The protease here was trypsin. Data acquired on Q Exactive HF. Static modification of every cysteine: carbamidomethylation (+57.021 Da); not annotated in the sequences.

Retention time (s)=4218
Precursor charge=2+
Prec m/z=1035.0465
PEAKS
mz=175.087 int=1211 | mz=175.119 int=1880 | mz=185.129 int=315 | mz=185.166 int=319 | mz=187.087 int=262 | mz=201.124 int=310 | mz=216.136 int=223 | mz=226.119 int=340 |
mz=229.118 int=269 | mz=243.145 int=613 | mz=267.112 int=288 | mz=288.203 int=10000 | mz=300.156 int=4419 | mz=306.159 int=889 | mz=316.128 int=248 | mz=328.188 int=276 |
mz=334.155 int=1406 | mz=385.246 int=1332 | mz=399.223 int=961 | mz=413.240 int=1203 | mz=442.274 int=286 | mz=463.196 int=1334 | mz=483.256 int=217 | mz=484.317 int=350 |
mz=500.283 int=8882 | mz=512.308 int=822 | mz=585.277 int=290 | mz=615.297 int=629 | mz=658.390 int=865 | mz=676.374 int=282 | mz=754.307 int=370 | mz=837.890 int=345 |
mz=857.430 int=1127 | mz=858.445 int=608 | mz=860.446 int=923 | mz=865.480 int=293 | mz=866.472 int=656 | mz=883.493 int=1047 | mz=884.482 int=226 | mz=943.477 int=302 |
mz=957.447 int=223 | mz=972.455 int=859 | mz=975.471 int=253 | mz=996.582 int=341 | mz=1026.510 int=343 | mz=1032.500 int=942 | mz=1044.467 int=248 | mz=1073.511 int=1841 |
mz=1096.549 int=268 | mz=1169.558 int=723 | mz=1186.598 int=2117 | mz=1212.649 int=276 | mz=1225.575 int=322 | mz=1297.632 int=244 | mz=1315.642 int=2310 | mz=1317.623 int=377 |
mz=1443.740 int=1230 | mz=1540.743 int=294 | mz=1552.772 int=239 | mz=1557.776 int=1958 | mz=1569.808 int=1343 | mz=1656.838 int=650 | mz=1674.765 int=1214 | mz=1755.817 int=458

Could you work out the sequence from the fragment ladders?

Precursor neutral mass is 2068.078 Da (m/z 1035.0465, charge state 2+).

y ladder as read from the C-terminus, with water plus a proton (19.018) as the base:
y1 175.119: +156.101 = R
y2 288.203: +113.084 = L/I
y4 500.283: +212.080 = a gap consistent with D + P
y 857.430: +357.147 = a stretch of undetermined residues
y 972.455: +115.025 = D
y 1073.511: +101.056 = T
y 1186.598: +113.087 = L/I
y 1315.642: +129.044 = E
y 1443.740: +128.098 = K
y 1557.776: +114.036 = N
y 1656.838: +99.062 = V
Intact peptide (MH+) less the final y ion: 412.25 = a stretch of undetermined residues

b ions read from the N-terminal end; the starting point is a proton (1.007):
b2 185.129: +184.122 = a gap consistent with A + L/I
b3 300.156: +115.027 = D
b4 413.240: +113.084 = L/I
b5 512.308: +99.068 = V
b 883.493: +371.185 = a stretch of undetermined residues
b 996.582: +113.089 = L/I
b 1212.649: +216.067 = a gap consistent with D + T, or E + S
b 1569.808: +357.159 = a stretch of undetermined residues

Reading, N- to C-terminus: <184.122>DLVNKELTD<357.159><212.080>LR (unresolved stretches are given as masses). I and L are not distinguished.

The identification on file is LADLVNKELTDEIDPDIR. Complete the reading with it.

184.122: LA, 184.121 by calculation
357.159: EID, 357.154 by calculation
212.080: PD, 212.080 by calculation
Whole peptide: calculated 2068.069 Da, measured 2068.078.

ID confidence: near certain, 99%
Assigned peaks: 175.119 (y(1)+); 185.129 (b(2)+); 201.124 (DL-CO internal); 229.118 (DL internal); 243.145 (NK internal); 288.203 (y(2)+); 300.156 (b(3)+); 328.188 (DLV internal); 385.246 (a(4)+); 399.223 (ADLV internal); 413.240 (b(4)+); 483.256 (y(4)-NH3+); 500.283 (y(4)+); 512.308 (b(5)+); 857.430 (y(7)+); 865.480 (b(8)-H2O+); 866.472 (b(8)-NH3+); 883.493 (b(8)+); 972.455 (y(8)+); 996.582 (b(9)+); 1073.511 (y(9)+); 1169.558 (y(10)-NH3+); 1186.598 (y(10)+); 1212.649 (b(11)+); 1297.632 (y(11)-H2O+); 1315.642 (y(11)+); 1443.740 (y(12)+); 1540.743 (y(13)-NH3+); 1552.772 (b(14)-NH3+); 1557.776 (y(13)+); 1569.808 (b(14)+); 1656.838 (y(14)+)
Another precursor seems to contribute: FWEVISDEHGIDPTGSYHGDSDLQLER, charge 3, m/z 1034.81; its peaks: 334.155 (b(2)+); 463.196 (b(3)+); 658.390 (y(5)+); 860.446 (y(7)+); 975.471 (y(8)+); 1032.500 (y(9)+); 1674.765 (y(15)+)